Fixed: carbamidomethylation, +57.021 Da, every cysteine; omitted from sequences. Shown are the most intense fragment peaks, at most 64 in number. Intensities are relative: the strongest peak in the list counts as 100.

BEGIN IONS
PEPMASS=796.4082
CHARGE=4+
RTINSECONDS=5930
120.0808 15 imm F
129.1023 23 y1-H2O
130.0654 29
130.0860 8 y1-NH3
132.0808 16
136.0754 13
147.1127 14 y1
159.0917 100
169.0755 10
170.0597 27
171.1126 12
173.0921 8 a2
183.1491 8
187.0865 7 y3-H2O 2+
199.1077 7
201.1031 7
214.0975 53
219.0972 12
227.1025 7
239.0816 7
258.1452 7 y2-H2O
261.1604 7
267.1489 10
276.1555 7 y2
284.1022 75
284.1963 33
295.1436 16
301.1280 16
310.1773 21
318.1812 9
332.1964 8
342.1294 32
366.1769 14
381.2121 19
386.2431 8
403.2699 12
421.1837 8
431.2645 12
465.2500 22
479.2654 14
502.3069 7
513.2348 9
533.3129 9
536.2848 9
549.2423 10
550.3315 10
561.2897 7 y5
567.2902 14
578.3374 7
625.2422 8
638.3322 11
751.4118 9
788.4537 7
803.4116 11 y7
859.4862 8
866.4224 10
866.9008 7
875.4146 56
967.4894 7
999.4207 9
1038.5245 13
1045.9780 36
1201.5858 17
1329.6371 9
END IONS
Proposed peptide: AEEVHHAKEEGVQFHLLTNPIEILGDEK, 0.60

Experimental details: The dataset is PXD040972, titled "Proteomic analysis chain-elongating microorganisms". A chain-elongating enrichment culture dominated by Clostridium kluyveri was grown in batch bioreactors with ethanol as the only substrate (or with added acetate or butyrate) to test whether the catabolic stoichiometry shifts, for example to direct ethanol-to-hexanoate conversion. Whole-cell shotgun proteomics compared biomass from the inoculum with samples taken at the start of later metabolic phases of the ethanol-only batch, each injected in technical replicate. The sample: organism: Clostridium kluyveri-dominated enrichment culture; material: cell pellet; medium: mineral medium. Cleavage enzyme: trypsin. Acquired on Q Exactive with HCD.